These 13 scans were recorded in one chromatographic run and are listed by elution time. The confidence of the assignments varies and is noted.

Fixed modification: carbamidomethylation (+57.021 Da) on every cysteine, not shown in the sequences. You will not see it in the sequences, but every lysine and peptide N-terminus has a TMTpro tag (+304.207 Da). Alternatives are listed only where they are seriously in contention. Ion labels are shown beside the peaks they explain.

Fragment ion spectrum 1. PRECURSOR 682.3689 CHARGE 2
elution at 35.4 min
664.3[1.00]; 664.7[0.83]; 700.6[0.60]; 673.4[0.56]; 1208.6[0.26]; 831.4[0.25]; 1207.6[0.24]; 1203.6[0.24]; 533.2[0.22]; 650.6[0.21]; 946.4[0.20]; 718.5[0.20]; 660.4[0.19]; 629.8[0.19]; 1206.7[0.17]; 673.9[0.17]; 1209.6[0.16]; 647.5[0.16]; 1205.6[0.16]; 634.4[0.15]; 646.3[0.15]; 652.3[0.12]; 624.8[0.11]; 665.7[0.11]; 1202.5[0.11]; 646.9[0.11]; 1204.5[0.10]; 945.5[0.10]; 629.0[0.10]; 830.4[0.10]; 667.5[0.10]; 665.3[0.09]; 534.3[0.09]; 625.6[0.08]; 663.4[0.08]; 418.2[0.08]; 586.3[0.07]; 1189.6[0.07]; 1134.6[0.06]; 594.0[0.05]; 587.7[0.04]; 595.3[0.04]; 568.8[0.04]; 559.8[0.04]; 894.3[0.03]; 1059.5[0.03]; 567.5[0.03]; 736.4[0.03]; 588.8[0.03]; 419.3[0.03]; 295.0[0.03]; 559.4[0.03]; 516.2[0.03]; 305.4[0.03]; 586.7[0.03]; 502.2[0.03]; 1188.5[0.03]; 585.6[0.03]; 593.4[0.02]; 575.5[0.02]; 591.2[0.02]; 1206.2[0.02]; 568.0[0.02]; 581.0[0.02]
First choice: no reliable match

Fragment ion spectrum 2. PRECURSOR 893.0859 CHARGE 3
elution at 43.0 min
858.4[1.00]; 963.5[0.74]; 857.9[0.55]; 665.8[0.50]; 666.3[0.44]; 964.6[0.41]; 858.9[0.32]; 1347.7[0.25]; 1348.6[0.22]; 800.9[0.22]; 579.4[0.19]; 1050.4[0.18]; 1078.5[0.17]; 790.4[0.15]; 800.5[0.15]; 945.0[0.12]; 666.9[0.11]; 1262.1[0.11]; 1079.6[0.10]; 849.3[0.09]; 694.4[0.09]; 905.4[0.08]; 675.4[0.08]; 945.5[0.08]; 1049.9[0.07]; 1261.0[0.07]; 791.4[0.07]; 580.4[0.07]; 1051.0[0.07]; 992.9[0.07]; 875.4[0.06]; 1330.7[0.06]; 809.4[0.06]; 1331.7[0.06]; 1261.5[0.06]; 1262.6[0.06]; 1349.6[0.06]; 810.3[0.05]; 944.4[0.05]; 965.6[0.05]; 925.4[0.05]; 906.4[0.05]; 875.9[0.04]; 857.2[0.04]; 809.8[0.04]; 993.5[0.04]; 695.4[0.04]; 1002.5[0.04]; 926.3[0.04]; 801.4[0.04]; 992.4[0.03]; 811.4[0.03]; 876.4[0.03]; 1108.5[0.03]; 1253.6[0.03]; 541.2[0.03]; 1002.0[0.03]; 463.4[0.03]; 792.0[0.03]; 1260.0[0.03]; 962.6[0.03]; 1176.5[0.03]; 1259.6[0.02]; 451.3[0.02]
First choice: unassigned

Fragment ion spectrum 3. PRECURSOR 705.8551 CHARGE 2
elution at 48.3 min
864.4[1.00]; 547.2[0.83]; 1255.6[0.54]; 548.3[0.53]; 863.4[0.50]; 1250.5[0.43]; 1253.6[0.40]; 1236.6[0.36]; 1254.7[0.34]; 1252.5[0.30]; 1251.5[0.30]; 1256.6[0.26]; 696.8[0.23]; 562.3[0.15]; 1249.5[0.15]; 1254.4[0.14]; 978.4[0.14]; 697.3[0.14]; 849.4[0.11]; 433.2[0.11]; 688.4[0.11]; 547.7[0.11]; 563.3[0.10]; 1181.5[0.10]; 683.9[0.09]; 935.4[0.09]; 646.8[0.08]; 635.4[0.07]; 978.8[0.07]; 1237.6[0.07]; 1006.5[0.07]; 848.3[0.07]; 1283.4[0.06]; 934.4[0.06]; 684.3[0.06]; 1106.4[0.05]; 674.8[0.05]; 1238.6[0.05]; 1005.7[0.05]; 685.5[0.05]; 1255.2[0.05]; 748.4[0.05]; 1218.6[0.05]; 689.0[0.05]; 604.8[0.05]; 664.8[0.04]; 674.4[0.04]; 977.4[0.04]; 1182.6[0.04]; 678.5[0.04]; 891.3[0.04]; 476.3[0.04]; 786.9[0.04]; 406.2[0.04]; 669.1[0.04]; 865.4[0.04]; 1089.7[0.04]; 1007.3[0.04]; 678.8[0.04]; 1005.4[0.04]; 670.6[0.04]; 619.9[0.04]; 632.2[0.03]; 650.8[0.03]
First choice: unidentified

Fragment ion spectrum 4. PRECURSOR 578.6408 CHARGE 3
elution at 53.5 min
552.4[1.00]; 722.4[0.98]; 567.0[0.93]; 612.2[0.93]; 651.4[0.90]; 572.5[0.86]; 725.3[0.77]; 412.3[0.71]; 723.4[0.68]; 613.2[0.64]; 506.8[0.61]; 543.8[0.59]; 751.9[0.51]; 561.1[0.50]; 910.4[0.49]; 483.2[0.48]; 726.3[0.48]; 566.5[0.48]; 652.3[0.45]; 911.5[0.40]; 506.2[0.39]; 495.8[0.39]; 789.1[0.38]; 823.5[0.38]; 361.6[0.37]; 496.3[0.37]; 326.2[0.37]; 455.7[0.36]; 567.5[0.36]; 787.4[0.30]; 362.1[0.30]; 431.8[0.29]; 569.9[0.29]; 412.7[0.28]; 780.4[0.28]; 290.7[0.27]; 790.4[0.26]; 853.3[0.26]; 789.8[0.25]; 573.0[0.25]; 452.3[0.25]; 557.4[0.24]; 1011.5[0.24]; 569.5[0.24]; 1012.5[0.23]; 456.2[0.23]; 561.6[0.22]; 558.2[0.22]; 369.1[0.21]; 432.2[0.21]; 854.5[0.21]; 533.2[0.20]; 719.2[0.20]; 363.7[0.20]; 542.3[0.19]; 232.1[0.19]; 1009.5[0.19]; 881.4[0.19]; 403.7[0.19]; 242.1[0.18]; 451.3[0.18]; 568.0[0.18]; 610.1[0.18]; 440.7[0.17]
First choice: no confident match

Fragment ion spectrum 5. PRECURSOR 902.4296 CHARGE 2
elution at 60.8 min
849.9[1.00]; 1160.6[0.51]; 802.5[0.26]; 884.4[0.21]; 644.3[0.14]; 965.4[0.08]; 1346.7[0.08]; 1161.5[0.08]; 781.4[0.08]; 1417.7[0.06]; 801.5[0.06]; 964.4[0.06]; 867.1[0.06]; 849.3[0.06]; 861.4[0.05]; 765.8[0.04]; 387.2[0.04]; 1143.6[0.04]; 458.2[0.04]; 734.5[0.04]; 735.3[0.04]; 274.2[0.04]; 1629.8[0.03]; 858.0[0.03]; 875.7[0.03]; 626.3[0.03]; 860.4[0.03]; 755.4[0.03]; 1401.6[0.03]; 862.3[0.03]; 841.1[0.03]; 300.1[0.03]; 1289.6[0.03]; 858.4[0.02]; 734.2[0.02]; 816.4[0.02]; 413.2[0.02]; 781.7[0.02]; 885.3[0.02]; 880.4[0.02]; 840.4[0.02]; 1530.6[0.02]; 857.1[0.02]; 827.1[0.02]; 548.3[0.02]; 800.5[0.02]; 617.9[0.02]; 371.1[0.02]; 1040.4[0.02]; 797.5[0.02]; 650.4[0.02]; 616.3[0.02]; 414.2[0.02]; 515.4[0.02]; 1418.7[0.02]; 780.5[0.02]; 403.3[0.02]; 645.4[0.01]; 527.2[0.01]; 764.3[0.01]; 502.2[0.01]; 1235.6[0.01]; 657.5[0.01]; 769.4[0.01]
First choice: not identified

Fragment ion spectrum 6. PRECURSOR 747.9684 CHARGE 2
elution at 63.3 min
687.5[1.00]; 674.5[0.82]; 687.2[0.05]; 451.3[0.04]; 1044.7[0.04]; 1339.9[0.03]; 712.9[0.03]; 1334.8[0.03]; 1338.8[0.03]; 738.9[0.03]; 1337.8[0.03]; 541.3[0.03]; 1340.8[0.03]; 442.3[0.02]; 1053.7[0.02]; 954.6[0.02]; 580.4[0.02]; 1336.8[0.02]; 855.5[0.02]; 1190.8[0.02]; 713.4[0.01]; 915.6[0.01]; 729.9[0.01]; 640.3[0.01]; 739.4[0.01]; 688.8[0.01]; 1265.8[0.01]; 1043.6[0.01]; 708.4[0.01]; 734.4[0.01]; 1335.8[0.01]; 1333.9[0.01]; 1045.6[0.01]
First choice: not identified

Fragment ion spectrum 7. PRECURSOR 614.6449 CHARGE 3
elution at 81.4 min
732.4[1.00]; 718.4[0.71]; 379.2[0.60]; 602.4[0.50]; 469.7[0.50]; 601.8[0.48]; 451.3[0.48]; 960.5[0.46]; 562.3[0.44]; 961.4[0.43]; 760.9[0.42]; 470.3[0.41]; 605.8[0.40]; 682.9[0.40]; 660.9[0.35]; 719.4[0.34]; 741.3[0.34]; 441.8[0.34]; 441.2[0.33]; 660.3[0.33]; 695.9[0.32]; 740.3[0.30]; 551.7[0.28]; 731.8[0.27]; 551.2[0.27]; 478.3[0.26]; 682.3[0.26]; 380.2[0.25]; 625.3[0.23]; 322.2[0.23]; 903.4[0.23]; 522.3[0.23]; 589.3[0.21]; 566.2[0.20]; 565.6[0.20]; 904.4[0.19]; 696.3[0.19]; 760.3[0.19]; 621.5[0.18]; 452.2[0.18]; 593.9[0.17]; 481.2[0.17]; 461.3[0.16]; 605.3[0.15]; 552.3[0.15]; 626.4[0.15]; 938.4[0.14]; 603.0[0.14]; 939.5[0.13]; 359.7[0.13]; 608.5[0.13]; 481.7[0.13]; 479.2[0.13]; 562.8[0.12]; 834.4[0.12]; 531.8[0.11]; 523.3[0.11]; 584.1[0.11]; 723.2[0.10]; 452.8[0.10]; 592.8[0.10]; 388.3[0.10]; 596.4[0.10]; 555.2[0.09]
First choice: unassigned

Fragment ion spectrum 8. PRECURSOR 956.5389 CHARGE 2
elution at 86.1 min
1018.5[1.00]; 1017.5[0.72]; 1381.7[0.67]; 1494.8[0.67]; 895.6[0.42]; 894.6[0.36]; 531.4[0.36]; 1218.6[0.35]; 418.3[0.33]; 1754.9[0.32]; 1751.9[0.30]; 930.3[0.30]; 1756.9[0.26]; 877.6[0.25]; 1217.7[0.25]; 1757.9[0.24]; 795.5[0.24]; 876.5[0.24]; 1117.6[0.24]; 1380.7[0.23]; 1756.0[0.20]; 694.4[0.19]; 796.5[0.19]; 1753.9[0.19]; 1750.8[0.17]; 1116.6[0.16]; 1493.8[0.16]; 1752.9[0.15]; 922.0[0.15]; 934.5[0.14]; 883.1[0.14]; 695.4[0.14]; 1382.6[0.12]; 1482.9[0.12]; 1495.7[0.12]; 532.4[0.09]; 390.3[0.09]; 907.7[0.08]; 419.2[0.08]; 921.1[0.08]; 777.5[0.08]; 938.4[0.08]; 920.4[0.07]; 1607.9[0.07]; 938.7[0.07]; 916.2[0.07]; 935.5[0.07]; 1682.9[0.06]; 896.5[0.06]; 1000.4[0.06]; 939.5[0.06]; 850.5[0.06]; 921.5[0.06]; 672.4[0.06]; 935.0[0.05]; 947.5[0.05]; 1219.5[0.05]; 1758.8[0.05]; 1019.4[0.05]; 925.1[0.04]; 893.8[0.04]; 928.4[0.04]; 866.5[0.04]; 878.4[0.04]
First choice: no peptide assigned

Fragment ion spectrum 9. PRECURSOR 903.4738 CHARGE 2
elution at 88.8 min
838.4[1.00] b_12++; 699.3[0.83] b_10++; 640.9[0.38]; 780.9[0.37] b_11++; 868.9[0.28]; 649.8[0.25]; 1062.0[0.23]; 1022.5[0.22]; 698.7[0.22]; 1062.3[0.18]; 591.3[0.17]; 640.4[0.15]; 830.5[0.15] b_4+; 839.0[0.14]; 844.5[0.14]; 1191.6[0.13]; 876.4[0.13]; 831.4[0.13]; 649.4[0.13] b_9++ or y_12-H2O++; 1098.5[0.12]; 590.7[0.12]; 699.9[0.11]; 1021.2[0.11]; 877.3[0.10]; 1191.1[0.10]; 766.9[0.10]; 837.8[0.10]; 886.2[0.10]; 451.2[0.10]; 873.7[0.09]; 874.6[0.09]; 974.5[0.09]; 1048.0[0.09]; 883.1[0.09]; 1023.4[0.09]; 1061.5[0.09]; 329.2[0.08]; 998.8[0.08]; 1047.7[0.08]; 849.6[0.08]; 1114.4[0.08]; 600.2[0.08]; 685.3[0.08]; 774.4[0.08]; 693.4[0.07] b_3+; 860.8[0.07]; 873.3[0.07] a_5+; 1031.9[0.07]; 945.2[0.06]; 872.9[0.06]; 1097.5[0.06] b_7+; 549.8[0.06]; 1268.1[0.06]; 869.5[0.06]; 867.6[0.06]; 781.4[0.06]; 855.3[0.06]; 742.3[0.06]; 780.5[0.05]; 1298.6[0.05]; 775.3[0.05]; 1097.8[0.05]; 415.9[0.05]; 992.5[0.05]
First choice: WSDHAPVTVVYDL
Confidence: 0.65

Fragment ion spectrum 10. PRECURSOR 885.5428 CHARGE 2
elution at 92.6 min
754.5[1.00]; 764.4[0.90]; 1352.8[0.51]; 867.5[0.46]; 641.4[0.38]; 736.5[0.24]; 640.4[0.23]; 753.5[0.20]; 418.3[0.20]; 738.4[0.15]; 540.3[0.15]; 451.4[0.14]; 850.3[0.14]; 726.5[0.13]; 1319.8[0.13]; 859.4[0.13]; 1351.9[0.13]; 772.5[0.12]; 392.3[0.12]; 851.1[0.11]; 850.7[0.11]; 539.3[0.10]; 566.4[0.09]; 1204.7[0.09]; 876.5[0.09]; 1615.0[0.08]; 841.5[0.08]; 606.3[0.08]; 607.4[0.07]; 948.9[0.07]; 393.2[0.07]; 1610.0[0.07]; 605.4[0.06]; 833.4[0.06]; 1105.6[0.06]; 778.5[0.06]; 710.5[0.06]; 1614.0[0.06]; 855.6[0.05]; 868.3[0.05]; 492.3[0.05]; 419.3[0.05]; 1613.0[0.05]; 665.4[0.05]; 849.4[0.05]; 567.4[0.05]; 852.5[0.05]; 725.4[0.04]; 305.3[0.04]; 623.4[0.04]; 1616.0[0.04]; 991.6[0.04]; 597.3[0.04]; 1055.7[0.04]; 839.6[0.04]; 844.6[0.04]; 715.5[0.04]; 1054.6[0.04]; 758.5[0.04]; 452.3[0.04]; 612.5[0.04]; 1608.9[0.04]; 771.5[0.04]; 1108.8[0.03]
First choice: no confident match

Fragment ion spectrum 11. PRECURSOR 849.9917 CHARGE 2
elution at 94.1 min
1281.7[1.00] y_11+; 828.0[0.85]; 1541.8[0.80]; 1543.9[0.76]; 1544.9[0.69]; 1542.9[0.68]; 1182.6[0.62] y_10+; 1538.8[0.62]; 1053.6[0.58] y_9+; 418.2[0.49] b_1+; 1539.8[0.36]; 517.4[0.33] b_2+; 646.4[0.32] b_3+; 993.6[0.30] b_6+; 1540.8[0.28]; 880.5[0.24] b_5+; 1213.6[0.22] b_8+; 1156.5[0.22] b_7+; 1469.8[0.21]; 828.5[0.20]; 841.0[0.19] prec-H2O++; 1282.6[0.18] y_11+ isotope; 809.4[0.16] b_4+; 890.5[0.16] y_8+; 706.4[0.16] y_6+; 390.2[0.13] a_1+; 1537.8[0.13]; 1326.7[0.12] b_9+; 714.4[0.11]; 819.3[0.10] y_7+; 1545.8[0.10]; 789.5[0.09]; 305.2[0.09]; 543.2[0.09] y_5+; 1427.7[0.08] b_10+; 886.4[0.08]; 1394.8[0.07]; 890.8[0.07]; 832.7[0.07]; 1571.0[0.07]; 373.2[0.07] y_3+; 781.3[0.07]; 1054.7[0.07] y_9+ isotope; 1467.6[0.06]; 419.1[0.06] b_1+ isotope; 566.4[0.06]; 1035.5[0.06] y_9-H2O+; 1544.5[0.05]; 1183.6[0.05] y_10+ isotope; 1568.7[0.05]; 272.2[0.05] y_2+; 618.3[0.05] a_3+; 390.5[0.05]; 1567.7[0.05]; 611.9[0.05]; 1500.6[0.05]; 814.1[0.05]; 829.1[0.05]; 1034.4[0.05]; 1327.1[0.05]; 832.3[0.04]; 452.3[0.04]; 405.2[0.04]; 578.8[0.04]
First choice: LVEYALYGITPR
Confidence: 0.90
Molecular formula: C74[13C]7H128N16[15N]2O21
Calculated mass: 1697.9677 Da
Error: +0.7 ppm
Share of listed intensity explained: 46%

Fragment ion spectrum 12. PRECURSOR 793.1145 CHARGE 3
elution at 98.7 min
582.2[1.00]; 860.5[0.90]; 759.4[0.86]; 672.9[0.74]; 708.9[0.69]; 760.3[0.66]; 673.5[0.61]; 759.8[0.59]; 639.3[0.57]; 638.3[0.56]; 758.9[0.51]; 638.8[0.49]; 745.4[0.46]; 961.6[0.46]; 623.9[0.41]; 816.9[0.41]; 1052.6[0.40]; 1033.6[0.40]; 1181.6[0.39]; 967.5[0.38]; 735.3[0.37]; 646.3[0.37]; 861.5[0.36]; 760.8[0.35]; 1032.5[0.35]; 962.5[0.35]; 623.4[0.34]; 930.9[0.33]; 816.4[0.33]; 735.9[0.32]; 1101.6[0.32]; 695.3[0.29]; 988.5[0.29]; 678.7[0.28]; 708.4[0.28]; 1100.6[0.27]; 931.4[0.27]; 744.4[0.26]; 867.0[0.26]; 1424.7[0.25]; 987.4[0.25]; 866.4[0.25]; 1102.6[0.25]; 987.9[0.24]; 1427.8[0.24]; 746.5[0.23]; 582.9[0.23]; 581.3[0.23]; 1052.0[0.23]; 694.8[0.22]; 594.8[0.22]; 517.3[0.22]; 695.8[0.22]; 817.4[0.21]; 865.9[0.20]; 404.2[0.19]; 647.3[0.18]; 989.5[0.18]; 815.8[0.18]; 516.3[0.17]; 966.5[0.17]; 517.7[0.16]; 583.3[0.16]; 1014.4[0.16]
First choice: unidentified

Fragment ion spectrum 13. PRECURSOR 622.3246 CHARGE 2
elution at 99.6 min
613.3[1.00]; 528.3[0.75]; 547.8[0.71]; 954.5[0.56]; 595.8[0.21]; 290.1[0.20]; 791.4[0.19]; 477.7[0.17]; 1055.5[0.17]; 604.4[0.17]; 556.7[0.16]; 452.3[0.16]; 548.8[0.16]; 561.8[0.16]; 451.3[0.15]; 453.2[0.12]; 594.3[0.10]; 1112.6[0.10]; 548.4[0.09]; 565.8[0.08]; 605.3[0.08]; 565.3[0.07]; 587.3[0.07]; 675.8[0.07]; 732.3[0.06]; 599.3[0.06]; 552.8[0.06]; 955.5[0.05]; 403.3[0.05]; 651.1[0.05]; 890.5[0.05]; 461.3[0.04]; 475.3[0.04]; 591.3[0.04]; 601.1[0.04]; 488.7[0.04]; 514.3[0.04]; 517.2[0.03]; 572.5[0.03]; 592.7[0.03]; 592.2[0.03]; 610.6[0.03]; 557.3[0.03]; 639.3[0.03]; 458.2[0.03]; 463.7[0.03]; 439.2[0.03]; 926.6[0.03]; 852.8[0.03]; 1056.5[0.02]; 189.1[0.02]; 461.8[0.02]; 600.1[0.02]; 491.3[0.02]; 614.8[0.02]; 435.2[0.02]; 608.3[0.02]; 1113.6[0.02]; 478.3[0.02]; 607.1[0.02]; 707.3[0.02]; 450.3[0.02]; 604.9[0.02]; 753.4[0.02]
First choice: unassigned

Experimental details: Organism: Streptomyces formicae. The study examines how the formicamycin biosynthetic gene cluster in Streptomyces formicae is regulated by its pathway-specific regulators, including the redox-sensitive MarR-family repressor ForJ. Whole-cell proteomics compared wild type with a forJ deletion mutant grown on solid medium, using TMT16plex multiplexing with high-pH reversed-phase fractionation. Recorded for this sample: material: whole-cell biomass; medium: SFM agar; time: 5 days growth. The proteins were cleaved with trypsin. Run on Orbitrap Eclipse, fragmented with CID. Low-resolution MS/MS; allow 0.5 m/z on fragment masses.